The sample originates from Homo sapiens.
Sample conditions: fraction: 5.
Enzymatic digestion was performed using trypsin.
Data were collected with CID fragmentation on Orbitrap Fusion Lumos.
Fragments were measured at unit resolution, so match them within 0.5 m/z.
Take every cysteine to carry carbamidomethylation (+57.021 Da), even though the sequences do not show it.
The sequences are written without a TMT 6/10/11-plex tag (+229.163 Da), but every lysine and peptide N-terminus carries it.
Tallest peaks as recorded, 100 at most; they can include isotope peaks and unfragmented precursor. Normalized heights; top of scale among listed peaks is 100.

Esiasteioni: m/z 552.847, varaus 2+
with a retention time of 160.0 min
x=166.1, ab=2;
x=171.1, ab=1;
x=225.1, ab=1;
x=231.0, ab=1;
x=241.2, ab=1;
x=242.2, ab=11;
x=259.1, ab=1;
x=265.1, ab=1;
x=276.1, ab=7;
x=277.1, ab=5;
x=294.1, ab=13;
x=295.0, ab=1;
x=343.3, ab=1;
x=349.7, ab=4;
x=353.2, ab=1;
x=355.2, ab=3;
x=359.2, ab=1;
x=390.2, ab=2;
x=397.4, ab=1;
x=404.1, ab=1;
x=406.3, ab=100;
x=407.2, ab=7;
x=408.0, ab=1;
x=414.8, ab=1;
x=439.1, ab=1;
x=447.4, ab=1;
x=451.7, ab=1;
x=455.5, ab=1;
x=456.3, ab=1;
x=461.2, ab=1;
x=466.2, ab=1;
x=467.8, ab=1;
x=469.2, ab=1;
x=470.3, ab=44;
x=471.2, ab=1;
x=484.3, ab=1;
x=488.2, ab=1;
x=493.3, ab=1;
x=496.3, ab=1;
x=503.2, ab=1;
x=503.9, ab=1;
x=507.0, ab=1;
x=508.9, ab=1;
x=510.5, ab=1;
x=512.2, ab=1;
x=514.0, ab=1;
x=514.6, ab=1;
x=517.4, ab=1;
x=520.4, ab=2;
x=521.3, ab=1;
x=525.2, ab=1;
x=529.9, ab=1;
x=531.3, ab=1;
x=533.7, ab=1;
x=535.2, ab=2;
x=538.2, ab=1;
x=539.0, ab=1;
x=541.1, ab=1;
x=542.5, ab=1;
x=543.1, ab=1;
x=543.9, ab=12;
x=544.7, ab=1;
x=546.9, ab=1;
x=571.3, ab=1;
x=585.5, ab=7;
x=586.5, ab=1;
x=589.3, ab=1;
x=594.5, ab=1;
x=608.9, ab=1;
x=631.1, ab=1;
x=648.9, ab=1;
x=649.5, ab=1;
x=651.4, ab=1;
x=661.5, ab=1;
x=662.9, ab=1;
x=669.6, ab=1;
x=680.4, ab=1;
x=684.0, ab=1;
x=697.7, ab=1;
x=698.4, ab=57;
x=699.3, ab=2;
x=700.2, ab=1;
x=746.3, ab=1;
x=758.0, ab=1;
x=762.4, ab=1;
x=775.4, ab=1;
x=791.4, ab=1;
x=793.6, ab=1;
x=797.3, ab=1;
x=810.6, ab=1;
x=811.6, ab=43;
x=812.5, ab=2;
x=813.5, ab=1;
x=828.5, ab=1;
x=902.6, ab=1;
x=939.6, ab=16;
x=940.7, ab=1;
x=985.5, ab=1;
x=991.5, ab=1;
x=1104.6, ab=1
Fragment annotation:
| m/z | ion |
|---|---|
| 698.4 | b4 |
| 811.6 | b5 |
| 939.6 | b6 |
| 294.1 | y2 |
| 543.9 | parent-H2O(2+) |
| 585.5 | b3 |
| 276.1 | y2-H2O |
| 407.2 | y3 |
| 520.4 | y4 |
| 390.2 | y3-NH3 |
| 166.1 | y1 |
| 812.5 | b5+i |
| 699.3 | b4+i |
| 940.7 | b6+i |
| 521.3 | y4+i |
| 586.5 | b3+i |
Best hit: ILEILQF, 95%
Modified residues: only the fixed ones; Elemental formula: C51[13C]4H90N9[15N]O13; Intensity explained: 47%; Bonds covered: 4 of 6; Observed mass: 1103.679 Da; Residues the ladder does not order: I1-E3